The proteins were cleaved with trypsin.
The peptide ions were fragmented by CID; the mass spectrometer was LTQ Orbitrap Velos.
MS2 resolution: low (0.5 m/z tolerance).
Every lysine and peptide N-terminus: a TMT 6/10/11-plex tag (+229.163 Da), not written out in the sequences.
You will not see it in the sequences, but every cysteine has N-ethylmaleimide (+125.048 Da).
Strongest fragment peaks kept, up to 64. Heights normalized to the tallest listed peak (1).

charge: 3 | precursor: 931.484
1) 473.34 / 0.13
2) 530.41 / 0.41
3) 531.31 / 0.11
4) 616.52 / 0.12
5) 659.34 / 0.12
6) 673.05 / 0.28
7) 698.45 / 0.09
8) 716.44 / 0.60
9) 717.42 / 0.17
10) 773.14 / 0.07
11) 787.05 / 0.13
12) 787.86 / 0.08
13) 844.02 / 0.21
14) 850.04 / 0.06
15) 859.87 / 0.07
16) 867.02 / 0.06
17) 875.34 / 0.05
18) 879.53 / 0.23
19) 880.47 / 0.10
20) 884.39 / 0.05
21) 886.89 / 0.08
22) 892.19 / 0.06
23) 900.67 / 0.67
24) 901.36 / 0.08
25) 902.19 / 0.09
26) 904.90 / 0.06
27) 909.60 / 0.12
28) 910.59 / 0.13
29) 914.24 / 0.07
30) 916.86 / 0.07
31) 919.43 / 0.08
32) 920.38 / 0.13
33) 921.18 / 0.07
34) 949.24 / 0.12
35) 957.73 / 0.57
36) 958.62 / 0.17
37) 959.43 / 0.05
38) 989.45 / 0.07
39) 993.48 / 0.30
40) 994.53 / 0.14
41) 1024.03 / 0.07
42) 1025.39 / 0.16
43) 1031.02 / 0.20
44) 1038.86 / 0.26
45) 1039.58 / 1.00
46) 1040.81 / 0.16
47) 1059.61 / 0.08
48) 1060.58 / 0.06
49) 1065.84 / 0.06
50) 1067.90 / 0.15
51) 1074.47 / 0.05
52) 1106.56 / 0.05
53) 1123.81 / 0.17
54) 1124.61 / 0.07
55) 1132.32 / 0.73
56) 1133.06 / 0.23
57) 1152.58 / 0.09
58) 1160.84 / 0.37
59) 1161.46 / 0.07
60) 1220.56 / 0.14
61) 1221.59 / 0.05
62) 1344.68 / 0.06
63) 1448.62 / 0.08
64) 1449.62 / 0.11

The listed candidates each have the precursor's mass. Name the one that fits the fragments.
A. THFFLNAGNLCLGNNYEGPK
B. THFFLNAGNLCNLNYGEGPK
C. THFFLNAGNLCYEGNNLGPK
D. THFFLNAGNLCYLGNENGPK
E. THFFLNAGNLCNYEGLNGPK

B. Looking at matched b and y ions, we get 18 for A, 26 for B, 16 for C, 17 for D and 18 for E.

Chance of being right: 0.99
Peak annotations:
  473.34 y2
  530.41 y3
  659.34 y4
  716.44 y5
  879.53 y6
  993.48 y7
  1106.56 y8
  1220.56 y9
  1448.62 y10
  867.02 y13^2
  989.45 b6
  616.52 b9^2
  1344.68 b10
  673.05 b10^2
  787.05 b11^2
  844.02 b12^2
  900.67 b13^2
  957.73 b14^2
  1038.86 b15^2
  1067.90 b16^2
  1132.32 b17^2
  1160.84 b18^2
  698.45 y5-H2O
  531.31 y3 isotope
  717.42 y5 isotope
  880.47 y6 isotope
  994.53 y7 isotope
  1221.59 y9 isotope